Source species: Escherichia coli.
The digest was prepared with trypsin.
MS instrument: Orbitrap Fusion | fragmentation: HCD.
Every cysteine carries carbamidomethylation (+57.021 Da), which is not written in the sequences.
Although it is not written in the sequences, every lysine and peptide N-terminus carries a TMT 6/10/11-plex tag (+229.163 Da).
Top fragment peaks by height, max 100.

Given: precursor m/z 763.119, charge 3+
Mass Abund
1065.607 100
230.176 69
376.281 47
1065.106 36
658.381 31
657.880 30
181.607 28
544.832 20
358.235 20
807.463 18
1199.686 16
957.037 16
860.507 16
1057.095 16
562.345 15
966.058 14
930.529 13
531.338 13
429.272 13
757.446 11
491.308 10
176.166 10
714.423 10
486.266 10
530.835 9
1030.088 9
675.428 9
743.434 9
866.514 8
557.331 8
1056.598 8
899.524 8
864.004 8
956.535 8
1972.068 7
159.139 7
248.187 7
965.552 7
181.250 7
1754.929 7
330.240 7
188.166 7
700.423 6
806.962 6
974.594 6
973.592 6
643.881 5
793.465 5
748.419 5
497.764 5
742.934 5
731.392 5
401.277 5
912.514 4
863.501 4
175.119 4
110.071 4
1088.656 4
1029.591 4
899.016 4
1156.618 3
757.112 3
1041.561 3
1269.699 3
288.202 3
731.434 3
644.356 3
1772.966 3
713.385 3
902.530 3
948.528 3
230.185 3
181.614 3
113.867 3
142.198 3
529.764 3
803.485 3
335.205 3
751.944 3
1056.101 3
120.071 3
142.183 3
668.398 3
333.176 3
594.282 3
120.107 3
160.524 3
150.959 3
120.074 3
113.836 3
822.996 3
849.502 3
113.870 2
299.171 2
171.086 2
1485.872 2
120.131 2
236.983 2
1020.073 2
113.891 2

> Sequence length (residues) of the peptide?
15 residues in total.

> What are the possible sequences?
QAQSSKPEIGQLADK
Certainty: 0.99

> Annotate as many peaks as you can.
int IGQ = 299.171, a1 = 330.240, b1 = 358.235, y1 = 376.281, a2 = 401.277, b2 = 429.272, y2 = 491.308, b6++ = 544.832, b3 = 557.331, y3 = 562.345, b4 = 644.356, b8++ = 657.880, b8++ 13C = 658.381, y4 = 675.428, b5-H2O = 713.385, b9++ = 714.423, b5 = 731.392, b10++ = 742.934, precursor-H2O+++ = 757.112, precursor-NH3+++ = 757.446, y5 = 803.485, b11++ = 806.962, y6 = 860.507, b12++ = 863.501, b12++ 13C = 864.004, b13++ = 899.016, b13++ 13C = 899.524, b14++ = 956.535, y14-NH3++ = 957.037, y14++ = 965.552, y14++ 13C = 966.058, y7 = 973.592, y7 13C = 974.594, b6 = 1088.656, y9 = 1199.686